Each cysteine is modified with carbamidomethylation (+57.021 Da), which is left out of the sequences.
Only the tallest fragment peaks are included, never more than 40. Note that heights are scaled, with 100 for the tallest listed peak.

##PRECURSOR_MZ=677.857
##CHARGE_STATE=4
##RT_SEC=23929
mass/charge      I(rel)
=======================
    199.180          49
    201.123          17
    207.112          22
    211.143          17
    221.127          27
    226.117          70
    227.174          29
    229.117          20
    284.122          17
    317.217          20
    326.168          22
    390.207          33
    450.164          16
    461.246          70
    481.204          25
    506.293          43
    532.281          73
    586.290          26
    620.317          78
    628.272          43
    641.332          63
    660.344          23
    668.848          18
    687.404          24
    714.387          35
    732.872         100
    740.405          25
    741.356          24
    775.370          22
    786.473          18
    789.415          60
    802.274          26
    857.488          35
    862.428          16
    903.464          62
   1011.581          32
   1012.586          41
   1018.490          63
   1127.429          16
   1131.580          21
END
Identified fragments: internal PGE at 284.12, b5 at 586.29, b11^2+ at 620.32, y5 at 641.33, b12^2+ at 668.85, b6 at 714.39, b13^2+ at 732.87, y6 at 740.41, b14^2+ at 789.42, y7 at 903.46, y8 at 1018.49, y9 at 1131.58
Match: RQTEAKPGELEPQIIDYVTQQHK (90%)
Modifications: none; Elemental formula: C118H190N34O39; Calculated monoisotopic mass: 2707.3929 Da

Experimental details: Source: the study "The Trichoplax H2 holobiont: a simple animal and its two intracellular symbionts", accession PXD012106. Species sampled: Trichoplax sp. H2. Conditions of this sample: material: whole animals. Protease used: trypsin. Run on Q Exactive, fragmented with HCD.